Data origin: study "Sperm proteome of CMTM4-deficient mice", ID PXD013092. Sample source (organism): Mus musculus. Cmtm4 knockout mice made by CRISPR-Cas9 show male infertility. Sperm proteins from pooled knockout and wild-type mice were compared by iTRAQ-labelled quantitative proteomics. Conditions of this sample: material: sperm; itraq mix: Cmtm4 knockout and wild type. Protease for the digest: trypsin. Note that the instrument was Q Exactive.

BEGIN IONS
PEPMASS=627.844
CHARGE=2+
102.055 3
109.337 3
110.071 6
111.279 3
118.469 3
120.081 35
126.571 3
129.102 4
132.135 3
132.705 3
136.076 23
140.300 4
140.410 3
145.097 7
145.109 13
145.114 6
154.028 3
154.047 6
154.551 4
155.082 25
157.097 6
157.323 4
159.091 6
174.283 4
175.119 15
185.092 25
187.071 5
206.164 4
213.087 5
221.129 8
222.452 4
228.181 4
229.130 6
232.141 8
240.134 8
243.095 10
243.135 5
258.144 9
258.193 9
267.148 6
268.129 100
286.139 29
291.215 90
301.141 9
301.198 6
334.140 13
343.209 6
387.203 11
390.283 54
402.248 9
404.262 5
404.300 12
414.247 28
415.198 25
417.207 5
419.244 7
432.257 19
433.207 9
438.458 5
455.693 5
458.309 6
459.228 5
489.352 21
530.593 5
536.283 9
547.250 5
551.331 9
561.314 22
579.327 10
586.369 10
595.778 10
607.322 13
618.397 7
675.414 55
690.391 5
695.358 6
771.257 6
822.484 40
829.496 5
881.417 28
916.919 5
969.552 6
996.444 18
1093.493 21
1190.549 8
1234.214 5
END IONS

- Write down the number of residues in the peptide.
  Residues: 10.

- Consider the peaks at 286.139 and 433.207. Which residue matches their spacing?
  For a gap of 147.068, the match is phenylalanine (F), with residue mass 147.068.

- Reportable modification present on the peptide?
  Yes: acetylation on the N-terminus and an iTRAQ 4-plex tag on K10.

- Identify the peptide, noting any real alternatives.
  [Acetyl]-AATFFGEVVK[iTRAQ4plex], 99%

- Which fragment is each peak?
  102.055,Imm-E
120.081,Imm-F
145.109,tag ion
157.097,a2
185.092,b2
187.071,internal-GE
258.144,a3
268.129,b3-H2O
286.139,b3
291.215,y1
334.140,internal-FGE
390.283,y2
415.198,b4-H2O
433.207,b4
489.352,y3
618.397,y4
675.414,y5
822.484,y6
969.552,y7

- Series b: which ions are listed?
  b2, b3 and b4.

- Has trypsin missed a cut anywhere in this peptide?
  The peptide contains none.